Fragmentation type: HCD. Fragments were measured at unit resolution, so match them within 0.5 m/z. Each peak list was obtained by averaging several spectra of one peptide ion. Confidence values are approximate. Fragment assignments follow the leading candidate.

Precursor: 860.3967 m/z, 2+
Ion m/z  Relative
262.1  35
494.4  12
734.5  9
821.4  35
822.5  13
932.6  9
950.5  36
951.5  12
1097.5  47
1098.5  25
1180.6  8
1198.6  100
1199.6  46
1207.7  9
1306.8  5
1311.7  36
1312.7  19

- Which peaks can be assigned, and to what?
  y6 at 734.5 | y7 +S at 821.4 | y8 +E at 950.5 | y9 +F at 1097.5 | y10 +T at 1198.6 | y11 +I at 1311.7 | b3 +GFG at 262.1 | y8-H2O at 932.6 | y10-H2O at 1180.6 | a5 at 494.4 | y7 iso1 at 822.5 | y8 iso1 at 951.5 | y9 iso1 at 1098.5 | y10 iso1 at 1199.6 | y11 iso1 at 1312.7

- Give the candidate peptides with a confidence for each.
  GFGFITFESEDSVER
Certainty: 99%

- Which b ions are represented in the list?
  b3.

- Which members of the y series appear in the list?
  y6, y7, y8, y9, y10 and y11.